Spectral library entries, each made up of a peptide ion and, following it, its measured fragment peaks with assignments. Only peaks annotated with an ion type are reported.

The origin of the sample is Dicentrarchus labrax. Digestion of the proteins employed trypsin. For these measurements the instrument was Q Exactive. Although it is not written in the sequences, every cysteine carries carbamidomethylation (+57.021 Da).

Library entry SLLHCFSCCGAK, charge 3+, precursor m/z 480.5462
110.072 35 Imm-H
120.081 16 Imm-F
129.102 19 y(1)-H2O
130.086 10 y(1)-NH3
133.043 14 Imm-C(cam)
147.113 21 y(1)
173.128 100 a(2)
200.140 3 y(2)-H2O
201.123 21 b(2)
218.059 3 internal CG
218.150 12 y(2)
223.155 10 internal LH-CO
251.150 42 internal LH
275.172 9 y(3)
298.097 8 internal HC
308.107 3 internal CF
378.090 6 internal CCG
395.139 3 internal CFS
411.180 6 internal LHC
435.202 12 y(4)
451.267 3 b(4)
563.715 15 y(9)²⁺
595.232 11 y(5)
620.256 5 y(10)²⁺
682.265 16 y(6)
829.335 15 y(7)
972.345 4 y(8)-NH3
989.361 29 y(8)
Probability: 0.99

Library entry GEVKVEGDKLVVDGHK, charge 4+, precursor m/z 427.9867
129.102 100 y(1)-H2O
130.087 9 y(1)-NH3
147.113 10 y(1)
159.077 38 a(2)
187.072 17 b(2)
284.172 5 y(2)
310.114 8 internal DGH
341.194 12 y(3)
409.184 6 internal VDGH
456.220 15 y(4)
513.308 5 b(5)
537.278 5 y(5)-H2O
555.288 14 y(5)
648.352 7 y(12)²⁺
654.357 20 y(6)
Probability: 0.99

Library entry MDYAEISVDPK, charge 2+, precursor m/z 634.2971
101.108 2 Imm-K
102.055 3 Imm-E
104.053 34 Imm-M
129.102 14 y(1)-H2O
130.086 4 y(1)-NH3
136.076 65 Imm-Y
147.113 11 y(1)
183.113 3 internal IS-H2O
201.087 7 internal AE
201.123 7 internal IS
207.113 10 internal YA-CO
215.139 3 internal EI-CO
219.080 14 a(2)
226.155 12 y(2)-H2O
235.108 9 internal YA
243.134 3 internal EI
244.166 100 y(2)
247.075 39 b(2)
251.102 7 internal DY-CO
279.098 6 internal DY
302.134 5 internal SVD
312.156 3 internal VDP
314.171 3 internal AEI
341.183 2 y(3)-H2O
350.135 7 internal DYA
359.192 8 y(3)
364.151 10 internal YAE
382.143 2 a(3)
410.138 14 b(3)
415.218 5 internal ISVD
458.260 3 y(4)
477.233 2 internal YAEI
479.177 6 internal DYAE
481.175 3 b(4)
545.294 19 y(5)
610.216 3 b(5)
658.377 15 y(6)
787.419 17 y(7)
858.456 16 y(8)
1021.520 7 y(9)
1136.545 4 y(10)
Probability: 0.99

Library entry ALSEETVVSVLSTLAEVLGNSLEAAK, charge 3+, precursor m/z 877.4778
185.129 12 b(2)
201.087 8 internal AE
201.123 7 y(2)-NH3
217.082 5 internal SE
218.149 9 y(2)
243.135 4 internal LE
254.149 5 b(3)-H2O
289.187 13 y(3)
300.155 6 internal AEV
346.124 5 internal SEE
373.207 4 internal STLA
383.192 4 b(4)-H2O
399.260 4 internal VSVL
418.229 12 y(4)
530.244 6 b(5)
613.283 4 b(6)-H2O
618.346 8 y(6)
712.349 18 b(7)-H2O
730.362 9 b(7)
732.390 17 y(7)
772.384 6 y(8)-NH3
789.409 100 y(8)
829.430 13 b(8)
898.454 11 b(9)-H2O
902.494 48 y(9)
916.462 6 b(9)
997.518 11 b(10)-H2O
1001.562 15 y(10)
1015.535 7 b(10)
1130.608 17 y(11)
1184.622 5 y(12)-NH3
1201.643 23 y(12)
Probability: 0.99